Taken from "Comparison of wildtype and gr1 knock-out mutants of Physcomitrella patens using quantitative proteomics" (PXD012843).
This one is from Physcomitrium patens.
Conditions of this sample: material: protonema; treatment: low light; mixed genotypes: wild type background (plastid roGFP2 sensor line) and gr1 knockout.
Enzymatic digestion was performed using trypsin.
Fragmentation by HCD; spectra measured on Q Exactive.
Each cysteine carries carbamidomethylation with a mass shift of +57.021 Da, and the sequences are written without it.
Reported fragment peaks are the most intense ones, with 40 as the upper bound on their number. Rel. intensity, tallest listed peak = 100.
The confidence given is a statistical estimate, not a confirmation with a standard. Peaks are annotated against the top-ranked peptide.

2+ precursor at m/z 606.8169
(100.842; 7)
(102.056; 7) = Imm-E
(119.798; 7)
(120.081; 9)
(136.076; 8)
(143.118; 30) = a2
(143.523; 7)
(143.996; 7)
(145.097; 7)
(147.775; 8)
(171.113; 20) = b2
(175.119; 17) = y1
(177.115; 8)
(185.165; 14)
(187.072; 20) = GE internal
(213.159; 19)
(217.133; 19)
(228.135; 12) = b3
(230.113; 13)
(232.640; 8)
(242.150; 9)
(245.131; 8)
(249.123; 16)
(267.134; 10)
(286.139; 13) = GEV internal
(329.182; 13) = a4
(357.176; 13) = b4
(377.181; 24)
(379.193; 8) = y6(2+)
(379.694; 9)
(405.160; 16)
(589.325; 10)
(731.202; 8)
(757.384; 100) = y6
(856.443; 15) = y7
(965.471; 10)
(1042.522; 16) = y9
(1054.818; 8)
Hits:
* GLGEVPENLER, probability 0.99
Monoisotopic mass: 1211.6146 Da
Matched intensity: 51%
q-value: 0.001
Observed mass: 1211.619 Da
Termini: one end was not made by the enzyme
Order not shown by the fragments: G1-L2, P6-E10